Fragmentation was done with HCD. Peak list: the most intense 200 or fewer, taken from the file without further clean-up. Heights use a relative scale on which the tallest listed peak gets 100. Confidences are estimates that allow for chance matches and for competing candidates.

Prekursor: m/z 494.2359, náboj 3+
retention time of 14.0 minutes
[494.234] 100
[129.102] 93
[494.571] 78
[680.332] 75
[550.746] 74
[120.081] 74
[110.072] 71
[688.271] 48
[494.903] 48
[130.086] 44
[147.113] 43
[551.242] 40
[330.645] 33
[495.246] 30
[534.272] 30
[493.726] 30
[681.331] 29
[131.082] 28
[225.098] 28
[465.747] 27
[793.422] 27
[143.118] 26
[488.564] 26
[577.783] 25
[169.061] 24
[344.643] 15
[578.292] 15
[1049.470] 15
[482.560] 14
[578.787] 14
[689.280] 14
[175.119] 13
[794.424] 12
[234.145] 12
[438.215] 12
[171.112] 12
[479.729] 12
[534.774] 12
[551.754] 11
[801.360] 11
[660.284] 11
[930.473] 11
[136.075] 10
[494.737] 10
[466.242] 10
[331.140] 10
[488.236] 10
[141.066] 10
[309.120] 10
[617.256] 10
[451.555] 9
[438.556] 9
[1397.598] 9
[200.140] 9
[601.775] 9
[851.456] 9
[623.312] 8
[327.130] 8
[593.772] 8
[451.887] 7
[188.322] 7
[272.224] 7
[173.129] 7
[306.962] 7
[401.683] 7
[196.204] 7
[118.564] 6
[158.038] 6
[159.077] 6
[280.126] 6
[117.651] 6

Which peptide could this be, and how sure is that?
[-17.0265]-QGGTSHHLGQNFSK
Conf.: secure, 99%

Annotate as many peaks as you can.
immonium H = 110.072; immonium F = 120.081; y1-H2O = 129.102; y1-NH3 = 130.086; internal GT-CO = 131.082; a2 = 141.066; internal LG-CO = 143.118; y1 = 147.113; internal GT = 159.077; b2 = 169.061; internal LG = 171.112; internal SH = 225.098; y2 = 234.145; b4-H2O = 309.120; b4 = 327.130; b7²⁺ = 344.643; y12³⁺ = 438.215; y8²⁺ = 465.747; precursor-H2O³⁺ = 488.236; precursor-NH3³⁺ = 488.564; precursor³⁺ = 494.234; precursor³⁺ M+1 = 494.571; precursor³⁺ M+2 = 494.903; y9²⁺ = 534.272; y9²⁺ M+1 = 534.774; b11²⁺ = 550.746; y10²⁺ = 577.783; y5 = 623.312; a7 = 660.284; y6 = 680.332; y6 M+1 = 681.331; b7 = 688.271; b7 M+1 = 689.280; y7 = 793.422; y7 M+1 = 794.424; b8 = 801.360; y8 = 930.473